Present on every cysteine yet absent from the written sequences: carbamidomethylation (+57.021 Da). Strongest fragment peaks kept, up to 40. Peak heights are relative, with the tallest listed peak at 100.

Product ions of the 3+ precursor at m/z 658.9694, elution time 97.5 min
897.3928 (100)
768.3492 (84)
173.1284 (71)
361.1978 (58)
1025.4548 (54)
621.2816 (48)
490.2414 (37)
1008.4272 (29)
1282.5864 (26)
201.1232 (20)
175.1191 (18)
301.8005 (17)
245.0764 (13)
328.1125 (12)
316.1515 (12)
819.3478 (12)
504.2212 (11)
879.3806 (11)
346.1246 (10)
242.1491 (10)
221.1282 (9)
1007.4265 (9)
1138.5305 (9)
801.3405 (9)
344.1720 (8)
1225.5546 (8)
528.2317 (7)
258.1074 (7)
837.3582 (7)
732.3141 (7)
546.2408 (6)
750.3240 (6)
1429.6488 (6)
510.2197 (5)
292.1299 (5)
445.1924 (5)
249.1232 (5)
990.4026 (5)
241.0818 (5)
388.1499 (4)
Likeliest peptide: SLDETFGSLQEFMEWR (high, 99%)
Modifications: none
Elemental formula: C88H127N21O29S
Theoretical neutral mass: 1973.8829 Da
Error: +1.7 ppm
Share of listed intensity explained: 93%
Cleavages seen: 14 of 15
Observed mass: 1973.886 Da
Order taken from the database: S1-L2
Identified fragments:
ion	m/z
y6	897.39
y5	768.35
a2	173.13
y2	361.20
y7	1025.45
y4	621.28
y3	490.24
y7-NH3	1008.43
y10	1282.59
b2	201.12
y1	175.12
DE internal	245.08
DET-H2O internal	328.11
b3	316.15
b8-H2O	819.35
y7-H2O 2+	504.22
y6-H2O	879.38
DET internal	346.12
LQ internal	242.15
TF-CO internal	221.13
y8	1138.53
y2-NH3	344.17
y9	1225.55
b5-H2O	528.23
QE internal	258.11
b8	837.36
b7-H2O	732.31
b5	546.24
b7	750.32
y11	1429.65
FGS internal	292.13
b4	445.19
TF internal	249.12

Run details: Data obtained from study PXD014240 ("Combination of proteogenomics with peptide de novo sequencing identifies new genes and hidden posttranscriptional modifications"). The sample comes from Sordaria macrospora. Conditions of this sample: strain: R19027 (wild type); genotype: wild type; genome: PRJNA391581; material: mycelium; time: 7 days; medium: BMM liquid medium; method: trypsin digestion, pH 8. The sample was digested using trypsin.